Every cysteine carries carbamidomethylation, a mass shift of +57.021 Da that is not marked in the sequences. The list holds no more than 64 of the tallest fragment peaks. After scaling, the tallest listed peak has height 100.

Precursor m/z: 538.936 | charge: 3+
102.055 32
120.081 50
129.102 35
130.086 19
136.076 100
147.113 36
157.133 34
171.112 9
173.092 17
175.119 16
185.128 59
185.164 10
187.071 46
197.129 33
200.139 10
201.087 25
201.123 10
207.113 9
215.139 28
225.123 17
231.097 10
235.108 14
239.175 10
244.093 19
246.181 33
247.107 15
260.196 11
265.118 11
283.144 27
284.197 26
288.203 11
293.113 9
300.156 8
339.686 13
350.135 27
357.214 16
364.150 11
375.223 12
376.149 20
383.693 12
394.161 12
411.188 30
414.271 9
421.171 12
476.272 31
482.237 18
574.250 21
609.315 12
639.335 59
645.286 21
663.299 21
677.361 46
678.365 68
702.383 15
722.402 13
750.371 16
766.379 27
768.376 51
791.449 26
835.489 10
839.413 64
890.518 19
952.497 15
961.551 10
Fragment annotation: a1 at 102.055 | y1-H2O at 129.102 | y1-NH3 at 130.086 | imm(Y) at 136.076 | y1 at 147.113 | internal AL-CO at 157.133 | internal LG at 171.112 | internal AE-CO at 173.092 | internal AL at 185.128 | internal GE at 187.071 | internal AE at 201.087 | internal YA-CO at 207.113 | a2 at 215.139 | b2-H2O at 225.123 | internal TE at 231.097 | internal YA at 235.108 | y2 at 246.181 | internal YT-H2O at 247.107 | internal YT at 265.118 | internal EY at 293.113 | b3 at 300.156 | internal GEY at 350.135 | y3-H2O at 357.214 | internal EYA at 364.150 | y3 at 375.223 | internal EYT-H2O at 376.149 | internal EYT at 394.161 | b4-H2O at 411.188 | internal GEYA at 421.171 | y4 at 476.272 | b5-H2O at 574.250 | y5 at 639.335 | b6-H2O at 645.286 | b6 at 663.299 | y6-H2O at 750.371 | y6 at 768.376 | y7 at 839.413 | y8 at 952.497
ID: ELGEYALAEYTEVK 0.99
Modifications: none | Intensity explained: 65% | Organism: Homo sapiens | Observed mass: 1613.786 Da | Residues the ladder does not order: E1-G3, E4-A6

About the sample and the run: Biological source: Homo sapiens. Single-run proteomic profiling of ovarian cancer cell lines, immortalized ovarian surface epithelial cells, primary fallopian tube epithelial cells and high-grade serous ovarian tumours. Cell lines fall into epithelial, clear cell and mesenchymal proteome groups, compared with tumour tissue. Experimental condition: material: cell line; strain: DOV13. Proteins were proteolysed with trypsin. Ion dissociation was performed by HCD.